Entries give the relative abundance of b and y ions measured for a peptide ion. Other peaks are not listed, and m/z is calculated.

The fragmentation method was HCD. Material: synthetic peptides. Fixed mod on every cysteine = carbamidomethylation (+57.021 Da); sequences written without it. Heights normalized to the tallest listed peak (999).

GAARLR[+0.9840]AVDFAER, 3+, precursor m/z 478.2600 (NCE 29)
129.066	70	b2+
175.119	110	y1+
261.637	60	y4++
304.162	70	y2+
313.690	40	b6++
319.151	10	y5++
349.209	20	b7++
356.204	50	b4+
375.199	280	y3+
469.288	30	b5+
522.267	500	y4+
617.339	20	y10++
626.373	80	b6+
637.294	999	y5+
652.857	200	y11++
697.410	230	b7+
736.362	180	y6+
796.479	30	b8+
807.400	140	y7+
911.506	40	b9+

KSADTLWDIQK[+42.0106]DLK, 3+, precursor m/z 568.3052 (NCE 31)
147.113	140	y1+
216.134	20	b2+
260.197	270	y2+
287.171	30	b3+
337.198	20	y5++
375.224	160	y3+
393.740	120	y6++
401.708	30	b7++
402.198	180	b4+
459.222	20	b8++
503.246	310	b5+
544.293	70	y8++
545.329	559	y4+
616.330	999	b6+
673.388	799	y5+
786.472	529	y6+
802.409	120	b7+
901.499	949	y7+
917.436	749	b8+
1030.520	50	b9+
1087.578	280	y8+

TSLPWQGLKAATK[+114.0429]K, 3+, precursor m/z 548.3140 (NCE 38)
147.113	649	y1+
189.087	529	b2+
389.251	410	y2+
490.298	330	y3+
529.819	120	y9++
561.336	340	y4+
622.859	400	y10++
632.373	689	y5+
671.385	999	y11++
760.468	370	y6+
873.552	220	y7+
930.573	739	y8+
1058.632	240	y9+
1244.711	130	y10+

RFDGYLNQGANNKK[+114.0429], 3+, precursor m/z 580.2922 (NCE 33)
261.156	80	y1+
304.177	20	b2+
344.690	20	y5++
376.690	20	b6++
389.251	100	y2+
419.204	120	b3+
433.711	30	b7++
476.225	220	b4+
497.741	50	b8++
503.294	90	y3+
526.251	60	b9++
617.337	170	y4+
639.289	999	b5+
688.374	170	y5+
745.395	360	y6+
752.373	490	b6+
866.416	300	b7+
873.454	30	y7+
987.497	40	y8+
994.474	30	b8+
1051.496	30	b9+
1122.533	10	b10+

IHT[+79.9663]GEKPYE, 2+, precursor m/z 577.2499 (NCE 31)
148.060	80	y1+
251.150	729	b2+
311.124	100	y2+
408.177	430	y3+
422.192	20	b7++
432.164	40	b3+
503.723	140	b8++
520.708	999	y8++
536.271	160	y4+
618.228	100	b5+
665.314	20	y5+
722.336	170	y6+
746.323	110	b6+
903.350	100	y7+
1006.439	20	b8+
1040.408	30	y8+